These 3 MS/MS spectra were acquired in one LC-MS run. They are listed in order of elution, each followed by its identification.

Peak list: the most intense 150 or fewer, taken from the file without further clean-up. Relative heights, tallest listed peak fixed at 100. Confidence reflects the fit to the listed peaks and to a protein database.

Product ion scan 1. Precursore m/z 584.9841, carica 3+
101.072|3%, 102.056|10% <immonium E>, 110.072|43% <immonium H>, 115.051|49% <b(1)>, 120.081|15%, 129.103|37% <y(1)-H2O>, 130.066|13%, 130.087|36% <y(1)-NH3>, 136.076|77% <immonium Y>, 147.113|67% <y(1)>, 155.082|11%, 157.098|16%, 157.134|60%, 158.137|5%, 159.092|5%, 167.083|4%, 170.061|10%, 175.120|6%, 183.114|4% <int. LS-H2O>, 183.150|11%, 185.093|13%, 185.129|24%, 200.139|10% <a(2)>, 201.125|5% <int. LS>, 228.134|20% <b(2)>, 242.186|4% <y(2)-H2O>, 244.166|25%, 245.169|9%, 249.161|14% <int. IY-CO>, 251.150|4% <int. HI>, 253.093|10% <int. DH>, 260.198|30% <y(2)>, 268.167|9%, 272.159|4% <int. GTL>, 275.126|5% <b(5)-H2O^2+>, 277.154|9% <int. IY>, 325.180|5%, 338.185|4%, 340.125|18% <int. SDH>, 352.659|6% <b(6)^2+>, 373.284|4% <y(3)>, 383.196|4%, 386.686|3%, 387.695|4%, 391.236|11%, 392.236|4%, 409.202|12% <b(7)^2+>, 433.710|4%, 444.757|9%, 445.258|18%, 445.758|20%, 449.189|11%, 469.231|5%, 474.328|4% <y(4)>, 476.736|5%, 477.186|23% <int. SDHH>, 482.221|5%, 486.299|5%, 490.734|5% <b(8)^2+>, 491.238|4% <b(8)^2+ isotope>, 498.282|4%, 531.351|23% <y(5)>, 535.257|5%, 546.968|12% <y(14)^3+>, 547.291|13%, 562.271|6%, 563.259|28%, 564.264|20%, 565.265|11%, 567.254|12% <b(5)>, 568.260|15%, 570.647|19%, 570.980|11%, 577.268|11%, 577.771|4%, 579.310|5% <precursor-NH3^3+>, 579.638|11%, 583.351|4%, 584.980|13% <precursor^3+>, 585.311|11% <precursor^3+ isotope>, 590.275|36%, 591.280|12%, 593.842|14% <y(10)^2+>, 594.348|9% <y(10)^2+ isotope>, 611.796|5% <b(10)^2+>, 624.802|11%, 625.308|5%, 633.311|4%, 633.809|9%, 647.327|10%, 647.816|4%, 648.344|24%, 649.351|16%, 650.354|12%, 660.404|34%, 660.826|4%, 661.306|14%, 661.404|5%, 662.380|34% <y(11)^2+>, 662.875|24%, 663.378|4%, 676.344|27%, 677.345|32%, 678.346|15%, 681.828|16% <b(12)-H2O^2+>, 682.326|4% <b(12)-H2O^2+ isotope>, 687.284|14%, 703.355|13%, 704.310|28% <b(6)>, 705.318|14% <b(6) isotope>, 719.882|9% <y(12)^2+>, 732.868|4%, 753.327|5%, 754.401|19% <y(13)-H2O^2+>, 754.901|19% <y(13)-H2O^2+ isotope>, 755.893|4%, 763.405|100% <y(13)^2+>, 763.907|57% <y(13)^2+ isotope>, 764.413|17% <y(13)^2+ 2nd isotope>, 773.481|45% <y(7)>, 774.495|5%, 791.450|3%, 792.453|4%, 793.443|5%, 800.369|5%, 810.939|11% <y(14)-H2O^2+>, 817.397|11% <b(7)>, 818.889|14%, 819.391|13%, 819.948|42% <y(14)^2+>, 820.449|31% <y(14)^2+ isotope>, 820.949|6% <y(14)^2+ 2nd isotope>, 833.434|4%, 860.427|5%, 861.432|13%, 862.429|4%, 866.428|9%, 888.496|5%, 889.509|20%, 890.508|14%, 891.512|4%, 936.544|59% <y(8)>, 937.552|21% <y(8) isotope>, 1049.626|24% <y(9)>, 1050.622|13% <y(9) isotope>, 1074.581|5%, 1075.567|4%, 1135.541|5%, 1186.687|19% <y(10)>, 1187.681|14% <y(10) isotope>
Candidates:
1. [Carbamyl]-ALSDHHIYLEGTLLK (confidence 99%)

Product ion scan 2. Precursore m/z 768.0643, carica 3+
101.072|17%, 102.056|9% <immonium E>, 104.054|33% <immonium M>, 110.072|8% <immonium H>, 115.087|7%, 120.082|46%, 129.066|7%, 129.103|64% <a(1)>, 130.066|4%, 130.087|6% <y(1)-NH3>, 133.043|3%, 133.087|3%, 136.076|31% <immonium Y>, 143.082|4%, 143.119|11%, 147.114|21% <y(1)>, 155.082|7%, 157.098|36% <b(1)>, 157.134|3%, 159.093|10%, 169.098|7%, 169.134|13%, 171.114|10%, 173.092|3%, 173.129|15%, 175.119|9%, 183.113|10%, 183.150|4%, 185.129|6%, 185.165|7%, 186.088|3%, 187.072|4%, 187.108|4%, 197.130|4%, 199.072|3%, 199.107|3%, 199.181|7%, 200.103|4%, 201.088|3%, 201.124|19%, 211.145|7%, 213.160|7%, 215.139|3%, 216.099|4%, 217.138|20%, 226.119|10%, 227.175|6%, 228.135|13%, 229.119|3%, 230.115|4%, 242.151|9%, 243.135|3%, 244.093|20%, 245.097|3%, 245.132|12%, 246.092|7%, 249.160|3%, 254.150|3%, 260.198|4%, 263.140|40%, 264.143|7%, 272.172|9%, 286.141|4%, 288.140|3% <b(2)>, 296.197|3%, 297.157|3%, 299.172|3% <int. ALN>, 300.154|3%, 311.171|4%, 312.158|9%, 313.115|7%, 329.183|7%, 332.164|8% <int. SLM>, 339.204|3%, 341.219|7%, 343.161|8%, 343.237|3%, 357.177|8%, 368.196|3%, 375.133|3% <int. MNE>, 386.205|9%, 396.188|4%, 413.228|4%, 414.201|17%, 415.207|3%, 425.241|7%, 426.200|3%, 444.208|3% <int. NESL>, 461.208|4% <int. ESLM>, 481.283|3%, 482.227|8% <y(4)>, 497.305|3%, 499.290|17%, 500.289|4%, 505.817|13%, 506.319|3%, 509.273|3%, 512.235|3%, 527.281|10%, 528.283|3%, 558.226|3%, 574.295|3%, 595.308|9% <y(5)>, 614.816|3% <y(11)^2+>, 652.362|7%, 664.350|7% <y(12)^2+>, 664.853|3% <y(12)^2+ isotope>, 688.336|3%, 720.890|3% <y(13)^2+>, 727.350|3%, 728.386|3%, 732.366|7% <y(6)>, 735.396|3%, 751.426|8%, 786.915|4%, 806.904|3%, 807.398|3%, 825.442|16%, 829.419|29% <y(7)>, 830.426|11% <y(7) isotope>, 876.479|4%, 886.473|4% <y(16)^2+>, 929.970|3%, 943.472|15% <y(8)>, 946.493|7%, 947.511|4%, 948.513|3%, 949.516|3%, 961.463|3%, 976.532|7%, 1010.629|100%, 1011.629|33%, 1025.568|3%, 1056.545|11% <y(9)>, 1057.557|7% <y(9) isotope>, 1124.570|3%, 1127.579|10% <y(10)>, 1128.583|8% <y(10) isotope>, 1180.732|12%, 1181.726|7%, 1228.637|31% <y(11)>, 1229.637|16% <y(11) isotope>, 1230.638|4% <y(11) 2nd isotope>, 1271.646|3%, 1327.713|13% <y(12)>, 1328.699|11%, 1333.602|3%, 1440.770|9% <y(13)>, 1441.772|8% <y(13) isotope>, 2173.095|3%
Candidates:
1. [Carbamyl]-LMNESLMLVTALNPHIGYDK (confidence 99%)

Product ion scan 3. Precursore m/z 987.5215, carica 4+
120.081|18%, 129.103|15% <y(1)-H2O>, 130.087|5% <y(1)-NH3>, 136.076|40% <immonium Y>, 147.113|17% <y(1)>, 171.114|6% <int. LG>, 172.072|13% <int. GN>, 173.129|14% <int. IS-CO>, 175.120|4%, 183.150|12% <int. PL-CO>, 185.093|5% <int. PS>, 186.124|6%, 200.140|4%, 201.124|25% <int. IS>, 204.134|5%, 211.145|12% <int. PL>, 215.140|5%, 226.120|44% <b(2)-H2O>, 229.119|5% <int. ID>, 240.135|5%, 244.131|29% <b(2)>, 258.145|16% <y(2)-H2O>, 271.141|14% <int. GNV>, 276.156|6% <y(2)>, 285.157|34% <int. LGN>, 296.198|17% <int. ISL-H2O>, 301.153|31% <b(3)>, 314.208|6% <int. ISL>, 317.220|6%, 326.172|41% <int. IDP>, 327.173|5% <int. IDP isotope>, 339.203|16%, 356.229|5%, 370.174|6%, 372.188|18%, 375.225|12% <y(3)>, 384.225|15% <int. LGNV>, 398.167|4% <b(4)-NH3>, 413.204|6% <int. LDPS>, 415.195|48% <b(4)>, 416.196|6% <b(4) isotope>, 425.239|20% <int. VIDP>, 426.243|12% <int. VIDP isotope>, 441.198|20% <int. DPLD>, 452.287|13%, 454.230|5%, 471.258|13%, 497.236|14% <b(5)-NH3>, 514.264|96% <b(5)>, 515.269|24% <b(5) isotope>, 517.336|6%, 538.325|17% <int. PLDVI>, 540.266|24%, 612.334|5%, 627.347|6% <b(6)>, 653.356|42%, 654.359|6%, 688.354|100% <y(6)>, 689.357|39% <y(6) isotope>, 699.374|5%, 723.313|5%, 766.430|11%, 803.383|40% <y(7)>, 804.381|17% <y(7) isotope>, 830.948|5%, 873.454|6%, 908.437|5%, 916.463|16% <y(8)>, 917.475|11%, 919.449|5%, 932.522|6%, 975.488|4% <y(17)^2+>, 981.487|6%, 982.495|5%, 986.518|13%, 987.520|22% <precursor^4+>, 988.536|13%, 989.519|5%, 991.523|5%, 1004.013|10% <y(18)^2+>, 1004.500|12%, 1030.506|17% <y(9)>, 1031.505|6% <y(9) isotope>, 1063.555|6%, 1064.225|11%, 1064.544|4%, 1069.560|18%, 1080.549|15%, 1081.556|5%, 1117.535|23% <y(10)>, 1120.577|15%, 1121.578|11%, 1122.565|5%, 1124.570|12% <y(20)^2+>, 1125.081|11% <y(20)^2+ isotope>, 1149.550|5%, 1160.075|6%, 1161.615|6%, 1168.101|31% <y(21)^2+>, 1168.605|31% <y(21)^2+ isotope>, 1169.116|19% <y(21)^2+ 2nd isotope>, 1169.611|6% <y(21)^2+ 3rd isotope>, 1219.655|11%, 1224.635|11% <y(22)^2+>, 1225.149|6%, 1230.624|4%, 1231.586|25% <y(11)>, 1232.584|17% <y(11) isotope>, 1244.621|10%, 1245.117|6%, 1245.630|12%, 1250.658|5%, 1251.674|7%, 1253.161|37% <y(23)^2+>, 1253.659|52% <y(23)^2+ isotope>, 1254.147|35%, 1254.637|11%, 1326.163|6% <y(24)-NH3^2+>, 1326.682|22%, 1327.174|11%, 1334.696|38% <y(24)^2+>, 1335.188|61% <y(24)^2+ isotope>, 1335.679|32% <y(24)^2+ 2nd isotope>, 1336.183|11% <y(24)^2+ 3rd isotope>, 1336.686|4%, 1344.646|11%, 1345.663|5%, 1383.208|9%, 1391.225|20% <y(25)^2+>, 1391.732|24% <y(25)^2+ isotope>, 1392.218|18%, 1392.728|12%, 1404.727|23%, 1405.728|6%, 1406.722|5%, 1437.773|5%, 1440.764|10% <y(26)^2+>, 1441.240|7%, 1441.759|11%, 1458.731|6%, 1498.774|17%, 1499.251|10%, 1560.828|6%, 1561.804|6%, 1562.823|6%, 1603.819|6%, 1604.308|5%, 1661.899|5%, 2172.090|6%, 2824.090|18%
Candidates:
1. [Carbamyl]-SLGNVIDPLDVIYGISLQGLHNQLLNSNLDPSEVEK (confidence 99%)

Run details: Origin (species): Homo sapiens. The sample: material: cell line; strain: IGROV1. Cleavage enzyme: trypsin. Fragmentation | HCD.